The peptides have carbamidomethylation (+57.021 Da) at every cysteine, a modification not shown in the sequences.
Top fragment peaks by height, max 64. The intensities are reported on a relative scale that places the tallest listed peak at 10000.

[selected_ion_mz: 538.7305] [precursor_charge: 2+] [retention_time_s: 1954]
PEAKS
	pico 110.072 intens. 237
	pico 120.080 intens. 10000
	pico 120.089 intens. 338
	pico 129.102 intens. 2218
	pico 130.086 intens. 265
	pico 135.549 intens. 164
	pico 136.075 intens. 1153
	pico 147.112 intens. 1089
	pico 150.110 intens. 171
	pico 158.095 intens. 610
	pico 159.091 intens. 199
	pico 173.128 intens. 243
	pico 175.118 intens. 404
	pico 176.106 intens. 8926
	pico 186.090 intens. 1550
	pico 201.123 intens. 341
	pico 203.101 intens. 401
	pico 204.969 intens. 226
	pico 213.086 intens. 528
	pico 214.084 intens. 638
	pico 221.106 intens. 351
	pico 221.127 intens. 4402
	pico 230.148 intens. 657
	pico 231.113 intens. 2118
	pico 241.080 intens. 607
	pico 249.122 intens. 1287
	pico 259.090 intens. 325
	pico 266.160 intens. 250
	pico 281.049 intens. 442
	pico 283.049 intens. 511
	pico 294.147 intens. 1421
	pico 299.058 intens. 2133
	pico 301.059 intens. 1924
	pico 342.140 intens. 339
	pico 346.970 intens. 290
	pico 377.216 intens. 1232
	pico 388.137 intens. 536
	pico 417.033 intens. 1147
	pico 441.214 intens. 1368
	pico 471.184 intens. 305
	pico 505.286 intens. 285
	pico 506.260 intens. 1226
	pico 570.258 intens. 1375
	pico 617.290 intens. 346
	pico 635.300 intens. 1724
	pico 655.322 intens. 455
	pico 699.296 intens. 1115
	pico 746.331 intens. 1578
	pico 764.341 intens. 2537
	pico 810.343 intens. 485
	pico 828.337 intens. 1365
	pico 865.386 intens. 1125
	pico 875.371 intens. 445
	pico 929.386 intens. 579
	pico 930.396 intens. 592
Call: FTEEEFM(ox)K
Estimated probability: 0.99
Error: -6.3 ppm
Matched intensity: 58%
Bonds covered: 7 of 7
Protein: Testis-expressed protein 9 (TEX9, Q8N6V9)
Protein positions: 377-384
Organism: Homo sapiens
Residues the ladder does not order: none
Annotated peaks: y1 at 147.112, y2 at 294.147, y3 at 441.214, y4 at 570.258, y5 at 699.296, y6 at 828.337, y7 at 929.386, b2 at 249.122, y1-H2O at 129.102, y1-NH3 at 130.086, y2-CH4SO at 230.148, y3-CH4SO at 377.216, y4-CH4SO at 506.260, y5-CH4SO at 635.300, y6-CH4SO at 764.341, y7-CH4SO at 865.386, b2-H2O at 231.113, a2 at 221.127, internal EE-H2O at 241.080, internal EE at 259.090, imm F at 120.080, y7 isotope at 930.396

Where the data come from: Sample from Homo sapiens. Frag. method: HCD.